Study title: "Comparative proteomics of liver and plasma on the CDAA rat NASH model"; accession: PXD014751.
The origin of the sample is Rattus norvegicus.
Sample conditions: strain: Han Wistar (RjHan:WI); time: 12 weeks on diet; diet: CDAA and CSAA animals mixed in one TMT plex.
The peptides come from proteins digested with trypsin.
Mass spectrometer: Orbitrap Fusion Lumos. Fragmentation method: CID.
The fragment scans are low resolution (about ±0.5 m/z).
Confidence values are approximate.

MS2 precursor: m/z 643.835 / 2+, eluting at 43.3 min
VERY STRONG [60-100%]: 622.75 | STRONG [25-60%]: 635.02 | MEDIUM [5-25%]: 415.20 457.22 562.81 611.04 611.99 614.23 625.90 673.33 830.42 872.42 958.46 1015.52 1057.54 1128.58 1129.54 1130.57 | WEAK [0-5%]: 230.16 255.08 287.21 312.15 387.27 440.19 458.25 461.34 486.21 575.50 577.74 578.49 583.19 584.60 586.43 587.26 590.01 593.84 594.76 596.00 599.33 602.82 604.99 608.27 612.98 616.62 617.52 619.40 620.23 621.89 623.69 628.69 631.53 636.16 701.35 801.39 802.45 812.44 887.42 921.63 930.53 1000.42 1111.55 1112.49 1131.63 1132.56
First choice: (tmt)-GQAQSEGAGPR, probability 99%
Modifications: a TMT 6/10/11-plex tag on the N-terminus; Chemical formula: C49[13C]4H88N17[15N]O19; Matched intensity: 35%; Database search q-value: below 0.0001; Protein's organism: Rattus norvegicus; Residues whose order the peaks leave open: G1-Q2, P10-R11
Peak labels: y2-NH3 255.08; y3-NH3 312.15; b2 415.20; y5 457.22; b3 486.21; a4 586.43; b4 614.23; precursor-H2O++ 635.02; b5 701.35; y8 801.39; b6 830.42; y9 872.42; b7 887.42; b8 958.46; b9 1015.52